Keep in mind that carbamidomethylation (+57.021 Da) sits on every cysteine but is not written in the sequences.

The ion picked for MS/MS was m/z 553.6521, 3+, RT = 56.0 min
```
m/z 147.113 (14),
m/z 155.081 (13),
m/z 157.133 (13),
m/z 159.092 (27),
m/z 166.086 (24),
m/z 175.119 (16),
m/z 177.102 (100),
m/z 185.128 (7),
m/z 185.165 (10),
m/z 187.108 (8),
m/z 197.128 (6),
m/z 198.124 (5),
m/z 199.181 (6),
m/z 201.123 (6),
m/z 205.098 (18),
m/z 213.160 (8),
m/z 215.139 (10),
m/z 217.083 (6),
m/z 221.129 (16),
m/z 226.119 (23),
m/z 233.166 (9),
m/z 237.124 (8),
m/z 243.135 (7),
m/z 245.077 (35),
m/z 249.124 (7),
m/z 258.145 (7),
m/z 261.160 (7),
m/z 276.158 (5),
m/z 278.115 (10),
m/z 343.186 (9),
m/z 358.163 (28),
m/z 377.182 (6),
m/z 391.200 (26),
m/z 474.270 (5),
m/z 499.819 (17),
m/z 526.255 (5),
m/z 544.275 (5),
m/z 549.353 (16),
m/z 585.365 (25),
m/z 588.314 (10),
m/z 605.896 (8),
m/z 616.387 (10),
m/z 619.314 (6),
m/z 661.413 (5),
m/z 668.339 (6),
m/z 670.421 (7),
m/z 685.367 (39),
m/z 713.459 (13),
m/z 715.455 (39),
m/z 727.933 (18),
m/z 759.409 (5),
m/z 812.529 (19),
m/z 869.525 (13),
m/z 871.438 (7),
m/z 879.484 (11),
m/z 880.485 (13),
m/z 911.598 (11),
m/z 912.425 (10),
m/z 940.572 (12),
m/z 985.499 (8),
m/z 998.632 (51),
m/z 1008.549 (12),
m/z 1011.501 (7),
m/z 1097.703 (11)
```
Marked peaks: y1 147.113; a2 177.102; b2 205.098; y2-18 258.145; y2 276.158; int(DEL) 358.163; y9(2+) 499.819; y10(2+) 549.353; y5 585.365; y11(2+) 605.896; y12-18(2+) 661.413; y12(2+) 670.421; y6 713.459; y13(2+) 727.933; y7 812.529; y8 911.598; y9 998.632; y10 1097.703
Putative peptide: GFDELVSVVKPIVEK (confident)
PTMs: none | Elemental formula: C77H127N17O23 | Theoretical neutral mass: 1657.9291 Da | Specificity: one end was not made by the enzyme

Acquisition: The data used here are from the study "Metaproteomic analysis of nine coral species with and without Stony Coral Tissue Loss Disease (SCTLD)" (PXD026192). Coral skeleton with tissue was lysed in 5% SDS by brushing and tip sonication, then reduced (DTT), alkylated (CAA) and trypsin-digested on micro S-traps; label-free bottom-up LC-MS/MS on an Orbitrap Fusion Lumos. Conditions of this sample: organism: Meandrina meandrites; material: coral nubbin (tissue with skeleton). The digestion used trypsin. Note that the instrument was Orbitrap Fusion Lumos.